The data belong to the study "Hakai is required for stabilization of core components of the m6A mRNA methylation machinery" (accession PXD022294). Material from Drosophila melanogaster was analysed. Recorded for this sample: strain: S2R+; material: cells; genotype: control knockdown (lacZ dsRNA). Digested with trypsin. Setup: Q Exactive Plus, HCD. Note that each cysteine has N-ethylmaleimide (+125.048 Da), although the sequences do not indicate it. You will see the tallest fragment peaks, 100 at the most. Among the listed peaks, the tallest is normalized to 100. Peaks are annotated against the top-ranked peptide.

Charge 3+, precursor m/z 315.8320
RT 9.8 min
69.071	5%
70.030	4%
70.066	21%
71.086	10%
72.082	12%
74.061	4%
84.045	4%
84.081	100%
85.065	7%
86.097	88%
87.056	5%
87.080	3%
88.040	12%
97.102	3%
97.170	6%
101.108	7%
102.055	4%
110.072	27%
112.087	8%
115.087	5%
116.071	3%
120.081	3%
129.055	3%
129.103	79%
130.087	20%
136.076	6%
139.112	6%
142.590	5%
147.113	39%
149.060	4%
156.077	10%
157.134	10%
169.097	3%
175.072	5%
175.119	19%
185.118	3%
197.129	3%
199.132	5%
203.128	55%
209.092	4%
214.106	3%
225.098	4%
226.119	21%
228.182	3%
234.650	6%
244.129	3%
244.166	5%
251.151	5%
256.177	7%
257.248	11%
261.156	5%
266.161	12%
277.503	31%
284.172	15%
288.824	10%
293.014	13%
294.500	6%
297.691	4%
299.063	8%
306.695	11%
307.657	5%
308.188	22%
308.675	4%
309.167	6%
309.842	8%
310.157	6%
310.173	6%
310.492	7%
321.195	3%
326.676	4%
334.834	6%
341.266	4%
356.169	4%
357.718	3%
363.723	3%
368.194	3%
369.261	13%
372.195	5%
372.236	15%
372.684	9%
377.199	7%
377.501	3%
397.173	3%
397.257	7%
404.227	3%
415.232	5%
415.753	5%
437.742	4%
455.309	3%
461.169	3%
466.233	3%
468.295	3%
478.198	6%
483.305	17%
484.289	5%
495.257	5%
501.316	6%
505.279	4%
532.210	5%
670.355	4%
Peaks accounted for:
y1^2 74.061
imm. K-17 84.081
imm. L/I 86.097
imm. D 88.040
a1 101.108
imm. H 110.072
y1-18 129.103
y1-17 130.087
y2^2 142.590
y1 147.113
y3^2 199.132
y4^2 234.650
y2-18 266.161
y2 284.172
p-64^3 294.500
p-17^3 310.157
p-17^3 iso1 310.492
y6-18^2 326.676
y3 397.257
b4-17 461.169
y4 468.295
b4 478.198
b5-17 532.210
y6 670.355
Call: KM[Oxidation]SDAIHK
Probability: 99%
Elemental formula: C39H68N12O13S
Calculated monoisotopic mass: 944.4750 Da
Precursor error: -0.8 ppm
Intensity explained: 45%
Cleavages seen: 5 of 7
Neutral mass: 944.474 Da
Stretches of unproven order: K1-M2, S3-D4